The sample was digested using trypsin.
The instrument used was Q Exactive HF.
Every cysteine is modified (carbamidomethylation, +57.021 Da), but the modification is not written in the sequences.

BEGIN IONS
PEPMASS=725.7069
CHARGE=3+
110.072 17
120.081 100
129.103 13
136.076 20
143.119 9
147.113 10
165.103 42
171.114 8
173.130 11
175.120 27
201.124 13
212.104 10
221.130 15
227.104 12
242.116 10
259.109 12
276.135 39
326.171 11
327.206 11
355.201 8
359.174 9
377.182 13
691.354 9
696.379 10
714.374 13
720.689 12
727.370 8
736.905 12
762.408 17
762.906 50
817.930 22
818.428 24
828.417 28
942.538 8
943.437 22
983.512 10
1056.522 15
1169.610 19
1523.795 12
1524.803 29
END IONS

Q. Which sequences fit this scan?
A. FQTFQPSGILLDHQTWTR
Probability: 99%

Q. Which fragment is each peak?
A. y1 = 175.12 | y5 = 691.35 | y6 = 828.42 | y7 = 943.44 | y8 = 1056.52 | y9 = 1169.61 | y13 = 1523.80 | y13^2 = 762.41 | b2 = 276.14 | b3 = 377.18 | y14-NH3^2 = 817.93 | b2-NH3 = 259.11 | b3-H2O = 359.17 | int(GI-CO) = 143.12 | int(GI) = 171.11 | int(PSG) = 242.12 | int(PSGI) = 355.20 | imm(H) = 110.07 | imm(F) = 120.08 | y14-NH3^2 isotope = 818.43

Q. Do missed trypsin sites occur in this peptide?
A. No missed cleavages.

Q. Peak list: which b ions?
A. b2 and b3.

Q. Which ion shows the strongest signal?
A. At m/z 120.081 the ion is imm(F), which denotes the immonium ion of phenylalanine.